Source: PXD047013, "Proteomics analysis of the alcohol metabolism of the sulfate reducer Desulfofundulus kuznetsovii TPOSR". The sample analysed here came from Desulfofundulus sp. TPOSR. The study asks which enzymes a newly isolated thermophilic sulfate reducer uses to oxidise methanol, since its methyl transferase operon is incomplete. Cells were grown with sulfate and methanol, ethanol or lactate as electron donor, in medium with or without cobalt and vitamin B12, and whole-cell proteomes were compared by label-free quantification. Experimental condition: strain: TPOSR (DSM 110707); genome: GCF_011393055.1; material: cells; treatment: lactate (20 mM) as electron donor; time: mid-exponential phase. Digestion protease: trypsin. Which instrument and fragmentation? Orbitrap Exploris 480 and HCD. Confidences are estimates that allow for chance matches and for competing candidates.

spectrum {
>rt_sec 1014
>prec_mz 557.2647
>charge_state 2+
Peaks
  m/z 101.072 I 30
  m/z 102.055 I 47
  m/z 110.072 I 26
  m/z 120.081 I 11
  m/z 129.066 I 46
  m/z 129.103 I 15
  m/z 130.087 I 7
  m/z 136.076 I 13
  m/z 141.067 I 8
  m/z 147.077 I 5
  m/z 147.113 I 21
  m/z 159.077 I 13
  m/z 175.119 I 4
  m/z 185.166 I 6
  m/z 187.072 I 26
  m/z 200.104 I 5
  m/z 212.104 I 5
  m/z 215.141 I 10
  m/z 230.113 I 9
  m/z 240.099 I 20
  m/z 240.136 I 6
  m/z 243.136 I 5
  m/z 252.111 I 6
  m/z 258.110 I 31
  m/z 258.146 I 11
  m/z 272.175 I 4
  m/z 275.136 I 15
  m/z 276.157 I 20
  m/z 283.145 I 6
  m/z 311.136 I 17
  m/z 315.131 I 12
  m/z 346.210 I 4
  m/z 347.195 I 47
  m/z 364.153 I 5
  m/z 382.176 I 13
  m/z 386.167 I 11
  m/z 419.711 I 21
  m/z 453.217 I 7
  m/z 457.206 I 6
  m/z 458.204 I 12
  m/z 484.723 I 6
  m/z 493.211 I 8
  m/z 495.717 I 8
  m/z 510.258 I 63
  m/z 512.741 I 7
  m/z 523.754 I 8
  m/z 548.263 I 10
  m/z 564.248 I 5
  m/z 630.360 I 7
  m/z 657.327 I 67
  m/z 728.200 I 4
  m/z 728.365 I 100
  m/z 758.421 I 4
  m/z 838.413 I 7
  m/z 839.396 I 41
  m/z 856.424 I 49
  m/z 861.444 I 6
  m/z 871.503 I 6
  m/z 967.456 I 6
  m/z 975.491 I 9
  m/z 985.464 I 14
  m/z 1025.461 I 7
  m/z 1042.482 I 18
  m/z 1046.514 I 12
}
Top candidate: AGEQAFYAEK, near certain, 99%
Mods: none
Precursor mass error: +0.9 ppm
Share of listed intensity explained: 80%
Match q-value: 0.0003
Termini: one end was not made by the enzyme
Peak assignments: [(147.113, "y1"), (276.157, "y2"), (347.195, "y3"), (510.258, "y4"), (657.327, "y5"), (728.365, "y6"), (856.424, "y7"), (985.464, "y8"), (1042.482, "y9"), (129.066, "b2"), (258.110, "b3"), (386.167, "b4"), (457.206, "b5"), (129.103, "y1-H2O"), (130.087, "y1-NH3"), (258.146, "y2-H2O"), (838.413, "y7-H2O"), (839.396, "y7-NH3"), (419.711, "y7-H2O++"), (967.456, "y8-H2O"), (484.723, "y8-NH3++"), (1025.461, "y9-NH3"), (512.741, "y9-H2O++"), (240.099, "b3-H2O"), (101.072, "a2"), (230.113, "a3"), (548.263, "precursor-H2O++"), (159.077, "internal GE-CO"), (187.072, "internal GE"), (200.104, "internal QA"), (315.131, "internal GEQ"), (364.153, "internal YAE"), (382.176, "internal AFY"), (453.217, "internal AFYA"), (102.055, "imm(E)"), (120.081, "imm(F)"), (136.076, "imm(Y)")]